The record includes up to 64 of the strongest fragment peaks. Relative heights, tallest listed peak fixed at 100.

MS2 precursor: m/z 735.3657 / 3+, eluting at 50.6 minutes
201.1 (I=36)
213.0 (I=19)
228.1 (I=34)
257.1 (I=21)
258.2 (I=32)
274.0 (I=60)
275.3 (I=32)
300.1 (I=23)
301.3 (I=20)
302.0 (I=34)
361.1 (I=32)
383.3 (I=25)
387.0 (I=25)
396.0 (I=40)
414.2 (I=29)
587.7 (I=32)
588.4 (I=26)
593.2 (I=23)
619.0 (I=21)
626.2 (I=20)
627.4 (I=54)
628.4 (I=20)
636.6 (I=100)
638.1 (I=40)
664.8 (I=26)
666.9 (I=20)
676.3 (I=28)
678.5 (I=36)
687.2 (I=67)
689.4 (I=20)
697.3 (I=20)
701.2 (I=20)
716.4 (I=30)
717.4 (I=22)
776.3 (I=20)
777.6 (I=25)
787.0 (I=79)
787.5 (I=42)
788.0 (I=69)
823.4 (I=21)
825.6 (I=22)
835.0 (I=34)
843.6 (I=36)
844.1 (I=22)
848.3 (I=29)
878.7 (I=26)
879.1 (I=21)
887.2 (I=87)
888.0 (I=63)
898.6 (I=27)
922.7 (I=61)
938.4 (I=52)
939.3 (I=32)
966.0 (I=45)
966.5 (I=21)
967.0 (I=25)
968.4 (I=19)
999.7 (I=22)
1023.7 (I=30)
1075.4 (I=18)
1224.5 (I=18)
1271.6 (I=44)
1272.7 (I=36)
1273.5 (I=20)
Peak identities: 636.6 is y11^2+, 887.2 is y16^2+, 787.0 is y14^2+, 687.2 is y12^2+, 922.7 is y17^2+, 274.0 is b3, 938.4 is y8, 966.0 is y18^2+, 1271.6 is y11, 843.6 is y15^2+, 1272.7 is y11 iso1, 939.3 is y8 iso1, 361.1 is b4, 587.7 is y10^2+, 1023.7 is y19^2+, 414.2 is b5-H2O, 676.3 is y6, 257.1 is y2-H2O, 823.4 is y7, 1075.4 is y9
Call: TGDSASLTVTPVHDFTSNVQK
Confidence in the match: very high
Calculated mass: 2203.0757 Da; Matched intensity: 42%; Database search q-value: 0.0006; Precursor neutral mass: 2203.075 Da; Residues the ladder does not order: T1-G2, T8-V9, T16-K21

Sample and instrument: Sample organism: Arabidopsis thaliana. Sample conditions: genotype: DCS5 overexpression (YFP tag); treatment: immunoprecipitation bait DCS5 (YFP tag). Protease for the digest: trypsin. Instrument: Orbitrap Fusion (fragmentation by HCD). Fragments were measured at unit resolution, so match them within 0.5 m/z.